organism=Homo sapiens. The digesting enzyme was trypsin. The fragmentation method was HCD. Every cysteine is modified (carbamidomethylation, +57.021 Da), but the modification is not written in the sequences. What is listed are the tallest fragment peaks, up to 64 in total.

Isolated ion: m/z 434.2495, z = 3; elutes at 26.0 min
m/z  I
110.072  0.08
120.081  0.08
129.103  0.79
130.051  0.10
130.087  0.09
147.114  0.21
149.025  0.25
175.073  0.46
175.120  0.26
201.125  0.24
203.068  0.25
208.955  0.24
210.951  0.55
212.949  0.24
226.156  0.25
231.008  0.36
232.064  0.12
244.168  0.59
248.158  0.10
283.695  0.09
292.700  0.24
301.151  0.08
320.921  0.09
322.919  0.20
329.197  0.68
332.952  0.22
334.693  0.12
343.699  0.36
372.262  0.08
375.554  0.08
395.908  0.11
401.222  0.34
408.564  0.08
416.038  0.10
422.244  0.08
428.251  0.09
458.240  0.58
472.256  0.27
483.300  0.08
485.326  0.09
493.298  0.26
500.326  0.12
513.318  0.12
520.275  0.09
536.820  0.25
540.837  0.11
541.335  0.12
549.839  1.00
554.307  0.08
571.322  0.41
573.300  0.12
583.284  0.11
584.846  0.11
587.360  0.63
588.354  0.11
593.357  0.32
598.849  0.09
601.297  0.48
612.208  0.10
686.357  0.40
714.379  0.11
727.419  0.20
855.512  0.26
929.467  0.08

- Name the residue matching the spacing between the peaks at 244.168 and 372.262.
  It works out to 128.094, which fits lysine (K) (residue mass 128.095).

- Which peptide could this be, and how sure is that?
  DSLRELSQKPK - 99%

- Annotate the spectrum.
  147.11 y1
244.17 y2
372.26 y3
500.33 y4
587.36 y5
493.30 y8^2
549.84 y9^2
593.36 y10^2
395.91 y10^3
203.07 b2
472.26 b4
601.30 b5
301.15 b5^2
714.38 b6
929.47 b8
129.10 y1-H2O
130.09 y1-NH3
226.16 y2-H2O
483.30 y4-NH3
540.84 y9-H2O^2
541.34 y9-NH3^2
584.85 y10-NH3^2
583.28 b5-H2O
520.28 b9-H2O^2
175.07 a2
573.30 a5
428.25 p-H2O^3